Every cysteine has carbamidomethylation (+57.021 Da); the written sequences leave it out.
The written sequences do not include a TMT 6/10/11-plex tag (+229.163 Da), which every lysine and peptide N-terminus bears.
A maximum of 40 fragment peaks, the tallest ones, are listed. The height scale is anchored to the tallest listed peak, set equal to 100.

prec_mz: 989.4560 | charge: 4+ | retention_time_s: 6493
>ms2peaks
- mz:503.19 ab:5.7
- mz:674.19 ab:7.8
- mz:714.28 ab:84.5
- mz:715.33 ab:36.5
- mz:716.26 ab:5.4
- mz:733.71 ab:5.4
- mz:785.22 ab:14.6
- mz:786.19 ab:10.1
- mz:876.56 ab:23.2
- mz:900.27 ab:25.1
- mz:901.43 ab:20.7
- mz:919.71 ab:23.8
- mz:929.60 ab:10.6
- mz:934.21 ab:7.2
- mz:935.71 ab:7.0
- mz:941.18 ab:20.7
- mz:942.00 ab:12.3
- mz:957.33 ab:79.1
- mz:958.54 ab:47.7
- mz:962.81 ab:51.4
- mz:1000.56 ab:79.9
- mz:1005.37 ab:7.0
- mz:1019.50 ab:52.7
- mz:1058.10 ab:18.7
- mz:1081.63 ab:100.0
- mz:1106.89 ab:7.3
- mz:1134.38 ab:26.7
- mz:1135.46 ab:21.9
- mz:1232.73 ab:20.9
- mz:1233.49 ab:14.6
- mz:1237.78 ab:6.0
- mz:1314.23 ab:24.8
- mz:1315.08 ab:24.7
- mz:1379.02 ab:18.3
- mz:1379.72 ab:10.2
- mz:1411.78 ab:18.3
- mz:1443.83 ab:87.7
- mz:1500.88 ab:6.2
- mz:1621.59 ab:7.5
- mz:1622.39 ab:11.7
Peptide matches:
  AEDEPYAEPYADYGGLQEHVYEEIGDAPELEAR [high, 90%]
Modified residues: only the fixed ones | Calculated mass: 3953.7958 Da | Precursor error: -0.2 ppm | Bond coverage: 12 of 32 | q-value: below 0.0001 | Protein match: Amyloid-beta A4 precursor protein-binding family A member 1 (Apba1, B2RUJ5) | Position in protein: 182-214 | Organism: Mus musculus | Neutral mass: 3953.795 Da | Order not fixed by the main ion series: A1-E4, P5-Y6, P9-Y13, G14-V20, E23-I24, P28-R33
Explained peaks:
mz,ion
503.19,b7²⁺
674.19,b4
714.28,y6
715.33,y6 isotope
785.22,y7
900.27,y8
934.21,b6
941.18,y25³⁺
957.33,y9
1005.37,b7
1106.89,y20²⁺
1134.38,b8
1135.46,b8 isotope
1232.73,b20²⁺
1314.23,b21²⁺
1379.02,b22²⁺
1621.59,b27²⁺

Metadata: The material is from Mus musculus. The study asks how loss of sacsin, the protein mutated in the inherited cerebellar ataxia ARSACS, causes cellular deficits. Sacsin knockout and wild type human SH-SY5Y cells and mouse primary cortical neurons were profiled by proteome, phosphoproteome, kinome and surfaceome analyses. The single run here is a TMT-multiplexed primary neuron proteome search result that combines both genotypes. The protein sample was treated with trypsin for digestion. Fragmentation mode: CID. Expect fragment mass errors of up to 0.5 m/z.